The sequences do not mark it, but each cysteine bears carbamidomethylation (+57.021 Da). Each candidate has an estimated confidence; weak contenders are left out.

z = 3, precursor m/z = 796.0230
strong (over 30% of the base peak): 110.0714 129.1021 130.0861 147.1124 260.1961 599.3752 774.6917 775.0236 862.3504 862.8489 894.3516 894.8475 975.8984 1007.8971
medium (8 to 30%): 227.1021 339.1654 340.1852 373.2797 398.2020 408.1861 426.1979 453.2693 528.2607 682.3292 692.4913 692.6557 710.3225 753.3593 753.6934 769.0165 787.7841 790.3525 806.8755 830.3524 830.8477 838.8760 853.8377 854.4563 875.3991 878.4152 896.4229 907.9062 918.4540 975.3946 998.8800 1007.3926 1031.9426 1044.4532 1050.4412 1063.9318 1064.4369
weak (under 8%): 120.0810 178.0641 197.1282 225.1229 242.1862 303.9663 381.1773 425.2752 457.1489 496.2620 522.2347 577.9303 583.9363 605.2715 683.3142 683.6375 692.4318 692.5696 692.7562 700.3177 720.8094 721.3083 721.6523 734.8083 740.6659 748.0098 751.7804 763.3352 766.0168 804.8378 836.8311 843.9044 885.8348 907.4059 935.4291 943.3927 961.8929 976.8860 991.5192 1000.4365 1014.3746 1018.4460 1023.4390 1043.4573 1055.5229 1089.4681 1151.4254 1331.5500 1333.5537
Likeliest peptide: (-17.03)-QLNSFHSVM(+15.99)CQHGM(+15.99)DPELIK
Confidence: 99%
Elemental formula: C101H156N28O33S3; Intensity explained: 69%; Bonds covered: 14 of 19; Source protein: Unconventional myosin-Va (Myo5a, Q99104); Measured neutral mass: 2385.047 Da
Annotation: 110.07 [imm. H]; 120.08 [imm. F]; 129.10 [y1-H2O]; 130.09 [y1-NH3]; 147.11 [y1]; 197.13 [a2]; 225.12 [b2]; 242.19 [y2-H2O]; 260.20 [y2]; 339.17 [b3]; 340.19 [int. PEL]; 373.28 [y3]; 398.20 [a4]; 408.19 [b4-H2O]; 426.20 [b4]; 453.27 [int. PELI]; 457.15 [int. HGM(+15.99)D]; 496.26 [y9-CH4SO++]; 522.23 [b9++]; 528.26 [y9++]; 599.38 [y5]; 682.33 [a6]; 710.32 [b6]; 734.81 [b12++]; 774.69 [parent-CH4SO+++]; 775.02 [parent-CH4SO+++ isotope]; 790.35 [parent-NH3+++]; 806.88 [y14-CH4SO++]; 830.35 [y14-NH3++]; 830.85 [y14-NH3++ isotope]; 836.83 [b14++]; 838.88 [y14++]; 854.46 [y8-CH4SO]; 875.40 [y15-CH4SO++]; 878.42 [b8-H2O]; 885.83 [b15-NH3++]; 894.35 [b15++]; 894.85 [b15++ isotope]; 896.42 [b8]; 907.41 [y15++]; 918.45 [y8]; 991.52 [y9-CH4SO]; 998.88 [b17-NH3++]; 1007.39 [b17++]; 1007.90 [b17++ isotope]; 1043.46 [b9]; 1055.52 [y9]; 1063.93 [b18++]; 1064.44 [b18++ isotope]; 1331.55 [b11]

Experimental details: Source organism: Mus musculus. Recorded for this sample: material: brain lysate; extract: RNA pulldown eluate (biotin elution). The proteins underwent trypsin digestion. Acquired on Q Exactive HF.